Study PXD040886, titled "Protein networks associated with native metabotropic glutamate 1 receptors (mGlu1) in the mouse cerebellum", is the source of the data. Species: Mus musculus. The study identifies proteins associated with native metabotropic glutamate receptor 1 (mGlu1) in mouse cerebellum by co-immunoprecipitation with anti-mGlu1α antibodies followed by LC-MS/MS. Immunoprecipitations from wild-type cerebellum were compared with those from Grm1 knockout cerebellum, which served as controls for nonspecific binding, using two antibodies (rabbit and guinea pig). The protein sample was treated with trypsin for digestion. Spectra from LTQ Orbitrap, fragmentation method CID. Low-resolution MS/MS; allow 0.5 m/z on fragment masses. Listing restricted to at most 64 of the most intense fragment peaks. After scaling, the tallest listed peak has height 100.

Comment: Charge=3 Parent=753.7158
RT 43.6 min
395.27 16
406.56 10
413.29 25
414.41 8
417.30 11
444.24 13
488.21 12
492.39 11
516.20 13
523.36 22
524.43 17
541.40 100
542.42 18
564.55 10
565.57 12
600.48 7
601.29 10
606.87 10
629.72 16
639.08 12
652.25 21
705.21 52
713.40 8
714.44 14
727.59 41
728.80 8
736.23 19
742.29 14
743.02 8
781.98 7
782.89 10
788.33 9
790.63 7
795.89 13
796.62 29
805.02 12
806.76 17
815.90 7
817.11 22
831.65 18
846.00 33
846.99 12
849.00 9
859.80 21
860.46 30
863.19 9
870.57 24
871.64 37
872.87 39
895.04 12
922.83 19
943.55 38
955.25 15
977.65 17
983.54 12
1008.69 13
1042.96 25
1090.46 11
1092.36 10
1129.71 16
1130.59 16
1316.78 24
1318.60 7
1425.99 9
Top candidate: M[Oxidation]D[Dehydrated]GDVIIGALFSVHHQPPAEK
Est. probability: 45%
Not ruled out: M[Oxidation]DGD[Dehydrated]VIIGALFSVHHQPPAEK, 45%
Positional isomers that this scan does not fully resolve.
Taxon: Mus musculus
Ions assigned for the first candidate: 541.40 = y5; 727.59 = b14++; 872.87 = y16++; 943.55 = y8; 870.57 = b9; 1316.78 = b13; 523.36 = y5-H2O; 542.42 = y5 iso1; 1130.59 = b11; 1129.71 = y10; 714.44 = a7; 444.24 = y4; 795.89 = b15++; 516.20 = b5; 565.57 = y10++; 983.54 = b10; 639.08 = y11++; 492.39 = b10++; 417.30 = b4; 600.48 = b12-H2O++; 815.90 = y15++